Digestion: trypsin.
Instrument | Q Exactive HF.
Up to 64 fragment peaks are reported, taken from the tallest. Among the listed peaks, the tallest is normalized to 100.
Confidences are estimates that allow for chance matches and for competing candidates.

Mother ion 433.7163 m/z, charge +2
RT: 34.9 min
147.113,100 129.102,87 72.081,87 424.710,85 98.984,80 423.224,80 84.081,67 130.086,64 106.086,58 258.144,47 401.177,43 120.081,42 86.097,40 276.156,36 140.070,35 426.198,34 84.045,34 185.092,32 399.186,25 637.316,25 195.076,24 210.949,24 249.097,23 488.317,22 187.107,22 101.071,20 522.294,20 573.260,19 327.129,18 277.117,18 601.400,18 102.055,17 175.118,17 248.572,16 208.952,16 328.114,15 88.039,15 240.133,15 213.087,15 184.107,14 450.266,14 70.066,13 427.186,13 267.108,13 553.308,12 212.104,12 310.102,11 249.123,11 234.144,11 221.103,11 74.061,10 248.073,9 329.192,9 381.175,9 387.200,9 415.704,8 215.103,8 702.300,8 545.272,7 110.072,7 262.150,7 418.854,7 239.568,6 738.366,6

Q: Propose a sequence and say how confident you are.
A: QTDVFEK
Estimated confidence: almost certain, 99%
Alternative assignments: none found

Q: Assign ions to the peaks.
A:
72.08,imm. V
74.06,imm. T
84.05,imm. E-H2O
84.08,imm. K-NH3
88.04,imm. D
101.07,a1
102.06,imm. E
120.08,imm. F
129.10,y1-H2O
130.09,y1-NH3
147.11,y1
187.11,DV-CO internal
212.10,b2-H2O
213.09,b2-NH3
215.10,DV internal
249.12,FE-CO internal
258.14,y2-H2O
276.16,y2
277.12,FE internal
327.13,b3-H2O
328.11,b3-NH3
423.22,y3
424.71,prec-H2O²⁺
426.20,b4-H2O
427.19,b4-NH3
522.29,y4
573.26,b5-H2O
637.32,y5
738.37,y6

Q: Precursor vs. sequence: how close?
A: The m/z calculates to 433.7164, so the error is -0.1 ppm.

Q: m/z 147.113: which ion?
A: m/z 147.113 corresponds to y1, i.e. the last residue (K), charge 1+.

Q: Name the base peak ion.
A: Peak m/z 147.113 -> y1: the last residue (K), charge 1+.